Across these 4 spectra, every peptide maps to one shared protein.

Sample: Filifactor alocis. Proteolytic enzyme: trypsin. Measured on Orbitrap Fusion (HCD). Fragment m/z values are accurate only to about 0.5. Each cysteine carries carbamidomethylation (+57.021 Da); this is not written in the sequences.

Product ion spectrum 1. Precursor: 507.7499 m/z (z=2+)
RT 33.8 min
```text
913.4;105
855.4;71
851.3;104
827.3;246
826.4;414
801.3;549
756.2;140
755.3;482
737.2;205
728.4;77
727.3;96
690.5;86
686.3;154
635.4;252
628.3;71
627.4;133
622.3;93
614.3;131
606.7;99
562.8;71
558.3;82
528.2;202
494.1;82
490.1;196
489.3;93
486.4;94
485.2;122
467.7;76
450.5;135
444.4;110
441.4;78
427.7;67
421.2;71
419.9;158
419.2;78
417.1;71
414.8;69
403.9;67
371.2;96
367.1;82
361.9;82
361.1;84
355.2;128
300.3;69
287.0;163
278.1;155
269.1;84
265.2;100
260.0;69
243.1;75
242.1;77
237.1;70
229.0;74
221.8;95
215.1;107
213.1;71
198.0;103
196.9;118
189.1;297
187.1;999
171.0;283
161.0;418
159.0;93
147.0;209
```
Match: TSAGAVSYMK
Conf.: confident
Runners-up: none found
Peak annotations: 147.0 is y1+, 161.0 is a2+, 171.0 is b2-H2O+, 189.1 is b2+, 242.1 is b3-H2O+, 278.1 is y2+, 528.2 is y4+, 627.4 is y5+, 628.3 is y5+ M+1, 755.3 is y7+, 756.2 is y7+ M+1, 826.4 is y8+, 827.3 is y8+ M+1, 913.4 is y9+

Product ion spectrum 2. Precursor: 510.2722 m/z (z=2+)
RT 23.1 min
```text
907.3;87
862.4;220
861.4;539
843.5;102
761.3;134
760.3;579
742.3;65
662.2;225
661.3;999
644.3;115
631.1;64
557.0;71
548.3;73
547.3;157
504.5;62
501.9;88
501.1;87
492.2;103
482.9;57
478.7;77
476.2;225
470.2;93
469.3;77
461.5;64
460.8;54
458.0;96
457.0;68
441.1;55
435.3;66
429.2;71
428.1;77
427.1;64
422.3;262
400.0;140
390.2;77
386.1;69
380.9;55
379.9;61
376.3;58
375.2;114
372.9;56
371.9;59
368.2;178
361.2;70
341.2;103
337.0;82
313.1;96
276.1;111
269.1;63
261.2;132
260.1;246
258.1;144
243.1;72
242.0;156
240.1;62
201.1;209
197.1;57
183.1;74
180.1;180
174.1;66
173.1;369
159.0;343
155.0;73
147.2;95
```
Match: SATVNATVEK
Conf.: confident
Runners-up: none found
Peak annotations: 147.2 is y1+, 159.0 is b2+, 242.0 is b3-H2O+, 258.1 is y2-H2O+, 260.1 is b3+, 276.1 is y2+, 341.2 is b4-H2O+, 375.2 is y3+, 422.3 is y8-H2O++, 476.2 is y4+, 501.1 is p-H2O++, 547.3 is y5+, 548.3 is y5+ M+1, 644.3 is y6-NH3+, 661.3 is y6+, 662.2 is y6+ M+1, 742.3 is y7-H2O+, 760.3 is y7+, 761.3 is y7+ M+1, 861.4 is y8+, 862.4 is y8+ M+1

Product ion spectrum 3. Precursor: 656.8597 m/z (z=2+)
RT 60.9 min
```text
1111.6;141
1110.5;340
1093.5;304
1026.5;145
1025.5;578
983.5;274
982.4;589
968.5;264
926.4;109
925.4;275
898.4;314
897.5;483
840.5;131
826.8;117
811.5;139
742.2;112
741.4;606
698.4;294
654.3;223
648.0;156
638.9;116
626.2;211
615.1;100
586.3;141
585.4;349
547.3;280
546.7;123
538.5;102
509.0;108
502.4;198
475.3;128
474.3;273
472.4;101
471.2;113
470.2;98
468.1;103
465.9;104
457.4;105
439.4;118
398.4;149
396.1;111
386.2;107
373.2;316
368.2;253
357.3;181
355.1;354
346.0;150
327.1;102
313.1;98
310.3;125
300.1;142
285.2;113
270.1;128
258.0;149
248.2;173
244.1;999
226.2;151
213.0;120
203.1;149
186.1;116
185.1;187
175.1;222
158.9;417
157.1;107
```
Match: SAEGAGVDGVILPK
Conf.: confident
Runners-up: none found
Peak annotations: 158.9 is b2+, 226.2 is y2-H2O+, 244.1 is y2+, 327.1 is b4-H2O+, 357.3 is y3+, 470.2 is y4+, 648.0 is p-H2O++, 741.4 is y7+, 742.2 is y7+ M+1, 840.5 is y8+, 897.5 is y9+, 898.4 is y9+ M+1, 968.5 is y10+, 1025.5 is y11+, 1026.5 is y11+ M+1

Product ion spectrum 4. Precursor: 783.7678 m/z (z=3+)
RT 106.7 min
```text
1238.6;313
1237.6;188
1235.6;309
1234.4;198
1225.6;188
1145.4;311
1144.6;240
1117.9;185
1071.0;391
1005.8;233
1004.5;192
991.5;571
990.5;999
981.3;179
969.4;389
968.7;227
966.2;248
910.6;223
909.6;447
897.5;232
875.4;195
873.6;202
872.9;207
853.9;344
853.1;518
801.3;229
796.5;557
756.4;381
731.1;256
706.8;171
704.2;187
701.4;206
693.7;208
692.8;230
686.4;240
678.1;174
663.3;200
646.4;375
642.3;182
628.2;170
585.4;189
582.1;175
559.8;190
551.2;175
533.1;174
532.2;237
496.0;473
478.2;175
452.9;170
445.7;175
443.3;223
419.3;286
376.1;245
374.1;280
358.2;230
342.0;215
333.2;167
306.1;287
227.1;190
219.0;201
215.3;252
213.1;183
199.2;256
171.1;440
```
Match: TGFLLILDEIEDPHNLGALIR
Conf.: confident
Runners-up: none found
Peak annotations: 306.1 is b3+, 419.3 is b4+, 496.0 is y9++, 532.2 is b5+, 642.3 is y6+, 756.4 is y7+, 796.5 is y14++, 853.1 is y15++, 873.6 is b8+, 875.4 is y8-H2O+, 909.6 is y16++, 966.2 is y17++ or b18-H2O++, 990.5 is y9+, 991.5 is y9+ M+1, 1234.4 is y11+

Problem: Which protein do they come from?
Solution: RNA methyltransferase, TrmH family, group 3 (HMPREF0389_01072, D6GQU7).

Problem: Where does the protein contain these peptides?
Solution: TGFLLILDEIEDPHNLGALIR (92-112), SAEGAGVDGVILPK (113-126), SATVNATVEK (129-138), TSAGAVSYMK (139-148).

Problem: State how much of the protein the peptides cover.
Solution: 23% of the protein: 55 of 242 residues.